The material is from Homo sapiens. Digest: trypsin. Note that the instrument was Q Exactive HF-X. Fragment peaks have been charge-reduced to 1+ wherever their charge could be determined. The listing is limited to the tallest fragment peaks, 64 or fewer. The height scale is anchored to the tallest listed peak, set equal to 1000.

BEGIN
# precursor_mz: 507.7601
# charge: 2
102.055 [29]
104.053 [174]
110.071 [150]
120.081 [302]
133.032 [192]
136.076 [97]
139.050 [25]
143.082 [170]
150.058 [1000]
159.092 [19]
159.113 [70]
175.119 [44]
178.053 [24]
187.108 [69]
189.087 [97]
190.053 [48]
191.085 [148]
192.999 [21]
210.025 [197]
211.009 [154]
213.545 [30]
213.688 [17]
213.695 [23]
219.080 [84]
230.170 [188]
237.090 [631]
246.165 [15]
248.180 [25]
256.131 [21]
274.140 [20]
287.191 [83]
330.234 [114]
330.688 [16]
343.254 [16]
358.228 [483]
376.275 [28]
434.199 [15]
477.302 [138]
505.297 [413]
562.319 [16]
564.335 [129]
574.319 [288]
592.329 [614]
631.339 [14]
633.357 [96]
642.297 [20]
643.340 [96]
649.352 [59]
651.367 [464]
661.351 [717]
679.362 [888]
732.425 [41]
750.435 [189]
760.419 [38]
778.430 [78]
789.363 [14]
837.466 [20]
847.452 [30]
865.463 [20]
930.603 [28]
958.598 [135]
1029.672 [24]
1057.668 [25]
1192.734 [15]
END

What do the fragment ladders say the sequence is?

From precursor m/z 507.7601 and charge 2+, the neutral mass comes to 1013.506 Da.

b ions in order from the N-terminus, measured from a proton (1.007):
b1 287.191: +286.184 = G with the terminal +229.16
b2 358.228: +71.037 = A
b3 505.297: +147.069 = F
b4 592.329: +87.032 = S
b5 679.362: +87.033 = S
b6 778.430: +99.068 = V
b7 865.463: +87.033 = S
From the final b ion to the whole peptide (MH+ minus water): 131.04 = M

Result: (tmt)-GAFSSVSM, 1013.505 Da (calculated).

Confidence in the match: 99%
Peak labels:
m/z 150.058: y1
m/z 679.362: b5
m/z 661.351: b5-H2O
m/z 237.090: y2
m/z 592.329: b4
m/z 358.228: b2
m/z 651.367: a5
m/z 505.297: b3
m/z 120.081: immonium F
m/z 574.319: b4-H2O
m/z 750.435: a6
m/z 230.170: cleaved tag
m/z 104.053: immonium M
m/z 477.302: a3
m/z 564.335: a4
m/z 330.234: a2
m/z 219.080: y2-H2O
m/z 287.191: b1
m/z 778.430: b6
m/z 159.113: SV-CO internal
m/z 187.108: SV internal
m/z 760.419: b6-H2O
m/z 847.452: b7-H2O
m/z 256.131: SSV-H2O internal
m/z 274.140: SSV internal
m/z 837.466: a7
m/z 865.463: b7